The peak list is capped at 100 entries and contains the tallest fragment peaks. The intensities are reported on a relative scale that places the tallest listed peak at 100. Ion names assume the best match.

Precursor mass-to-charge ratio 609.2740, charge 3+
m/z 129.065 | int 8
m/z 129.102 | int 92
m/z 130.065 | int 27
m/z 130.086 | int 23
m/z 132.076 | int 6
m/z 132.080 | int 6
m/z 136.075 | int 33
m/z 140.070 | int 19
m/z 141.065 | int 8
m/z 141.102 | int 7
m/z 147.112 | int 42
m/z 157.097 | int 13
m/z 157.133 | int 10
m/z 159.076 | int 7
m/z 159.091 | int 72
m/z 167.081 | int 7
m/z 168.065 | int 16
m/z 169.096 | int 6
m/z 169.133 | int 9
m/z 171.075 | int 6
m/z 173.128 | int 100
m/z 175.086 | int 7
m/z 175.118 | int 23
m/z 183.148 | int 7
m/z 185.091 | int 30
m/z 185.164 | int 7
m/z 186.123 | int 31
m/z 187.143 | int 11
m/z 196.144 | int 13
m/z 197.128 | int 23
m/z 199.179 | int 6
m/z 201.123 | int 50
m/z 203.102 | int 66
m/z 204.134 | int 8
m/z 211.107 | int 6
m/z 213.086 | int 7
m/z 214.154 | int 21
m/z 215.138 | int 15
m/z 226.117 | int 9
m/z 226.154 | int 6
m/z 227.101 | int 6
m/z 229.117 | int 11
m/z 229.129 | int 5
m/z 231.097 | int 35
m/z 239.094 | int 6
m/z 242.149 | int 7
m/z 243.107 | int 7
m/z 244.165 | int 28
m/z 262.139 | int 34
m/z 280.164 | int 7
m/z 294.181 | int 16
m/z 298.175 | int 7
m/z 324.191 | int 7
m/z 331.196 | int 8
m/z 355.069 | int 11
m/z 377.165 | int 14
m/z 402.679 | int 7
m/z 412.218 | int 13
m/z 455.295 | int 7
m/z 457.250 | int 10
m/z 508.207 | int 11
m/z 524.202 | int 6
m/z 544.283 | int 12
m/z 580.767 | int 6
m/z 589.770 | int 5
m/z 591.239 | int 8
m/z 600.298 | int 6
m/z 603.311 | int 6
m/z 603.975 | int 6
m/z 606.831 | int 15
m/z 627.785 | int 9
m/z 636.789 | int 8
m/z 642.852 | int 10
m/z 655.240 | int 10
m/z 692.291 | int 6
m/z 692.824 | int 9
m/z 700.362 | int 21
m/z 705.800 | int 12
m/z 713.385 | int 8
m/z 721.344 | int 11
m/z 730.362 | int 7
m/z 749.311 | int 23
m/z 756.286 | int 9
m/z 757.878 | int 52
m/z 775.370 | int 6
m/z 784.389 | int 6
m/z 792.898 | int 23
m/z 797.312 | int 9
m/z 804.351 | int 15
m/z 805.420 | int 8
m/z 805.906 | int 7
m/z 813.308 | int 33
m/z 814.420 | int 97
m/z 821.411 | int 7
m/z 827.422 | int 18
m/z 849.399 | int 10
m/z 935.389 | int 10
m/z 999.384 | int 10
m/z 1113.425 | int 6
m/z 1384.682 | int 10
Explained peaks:
129.102  y1-H2O
130.086  y1-NH3
147.112  y1
159.091  W immonium
203.102  a2
213.086  b2-H2O
231.097  b2
262.139  y2
280.164  int. PSI-H2O
298.175  int. PSI
377.165  y3
412.218  int. EGKP
524.202  y4
591.239  y5-CH4SO
600.298  b6
655.240  y5
692.291  y6-CH4SO
705.800  y12^2
713.385  b7
749.311  y7-CH4SO
756.286  y6
813.308  y7
827.422  b8
935.389  y8-CH4SO
999.384  y8
1113.425  y9
Sequences that fit:
  TEGKPSINWGTMM(+15.99)DDK (prob. 50%)
  TEGKPSINWGTM(+15.99)MDDK (prob. 50%)
The peaks do not settle the modification site.
Protein: Periplakin (PPL, A0A671V0I1)
Precursor neutral mass: 1824.800 Da

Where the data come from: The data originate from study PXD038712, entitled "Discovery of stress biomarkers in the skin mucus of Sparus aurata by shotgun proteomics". Taxon: Sparus aurata. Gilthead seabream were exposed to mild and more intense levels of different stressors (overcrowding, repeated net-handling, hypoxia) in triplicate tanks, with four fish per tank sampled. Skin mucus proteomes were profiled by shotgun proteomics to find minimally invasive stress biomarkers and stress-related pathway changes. Conditions of this sample: material: skin mucus; treatment: hypoxia. The protease here was trypsin. What were the spectra measured on? Q Exactive.